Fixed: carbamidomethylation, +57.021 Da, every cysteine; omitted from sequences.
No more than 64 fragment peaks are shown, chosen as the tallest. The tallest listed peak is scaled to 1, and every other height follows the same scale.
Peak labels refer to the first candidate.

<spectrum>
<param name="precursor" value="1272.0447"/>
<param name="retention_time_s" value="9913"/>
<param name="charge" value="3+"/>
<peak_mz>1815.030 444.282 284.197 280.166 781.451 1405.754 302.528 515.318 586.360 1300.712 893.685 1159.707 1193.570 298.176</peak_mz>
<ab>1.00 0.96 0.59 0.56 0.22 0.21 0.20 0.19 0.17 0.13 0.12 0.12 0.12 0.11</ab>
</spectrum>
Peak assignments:
y4: 444.282
y5: 515.318
y6: 586.360
y11: 1159.707
y17: 1815.030
b3: 284.197
b8: 781.451
b15: 1405.754
internal SPL-H2O: 280.166
internal SPL: 298.176
Call: IAVLPDATPIAASANPSPLSIPWGLSDYLALLAAPLSK 0.60
Neutral mass: 3813.112 Da

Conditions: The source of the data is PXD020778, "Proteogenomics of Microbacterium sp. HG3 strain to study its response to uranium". Source organism: Microbacterium sp. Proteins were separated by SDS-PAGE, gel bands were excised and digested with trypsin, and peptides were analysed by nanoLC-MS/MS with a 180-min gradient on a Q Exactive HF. Cleaved with trypsin. The mass spectrometer used for acquisition was Q Exactive HF.